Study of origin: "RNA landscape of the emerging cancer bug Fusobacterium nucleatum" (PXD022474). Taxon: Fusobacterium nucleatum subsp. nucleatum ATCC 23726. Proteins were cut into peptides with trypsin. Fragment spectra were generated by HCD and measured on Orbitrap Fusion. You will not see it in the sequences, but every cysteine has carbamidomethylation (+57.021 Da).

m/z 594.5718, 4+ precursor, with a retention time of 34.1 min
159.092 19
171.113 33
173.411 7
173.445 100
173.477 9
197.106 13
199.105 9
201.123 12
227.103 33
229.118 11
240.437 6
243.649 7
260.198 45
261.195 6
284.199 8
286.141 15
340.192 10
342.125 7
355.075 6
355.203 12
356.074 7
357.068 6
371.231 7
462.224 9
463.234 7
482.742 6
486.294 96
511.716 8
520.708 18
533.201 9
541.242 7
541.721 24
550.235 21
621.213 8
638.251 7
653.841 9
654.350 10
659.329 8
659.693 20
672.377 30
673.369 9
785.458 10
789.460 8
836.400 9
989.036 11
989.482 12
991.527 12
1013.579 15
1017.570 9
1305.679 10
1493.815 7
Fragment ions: 260.20: y2, 486.29: y4, 243.65: y4 2+, 672.38: y5, 785.46: y6, 1013.58: y8, 989.04: y16 2+, 659.69: y16 3+, 171.11: b2, 284.20: b3, 371.23: y3-H2O, 286.14: GLD internal, 463.23: NGYK internal, 159.09: W immonium
First choice: LGLDPEKFNGYKDLLWPELK
Probability: 90%
Calculated mass: 2374.2573 Da
Precursor mass error: +0.3 ppm
Bonds covered: 8 of 19
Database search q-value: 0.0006
Organism: Fusobacterium nucleatum
Precursor neutral mass: 2374.258 Da
Residues the ladder does not order: L1-G2, P5-K12, D13-L14, P17-E18, L19-K20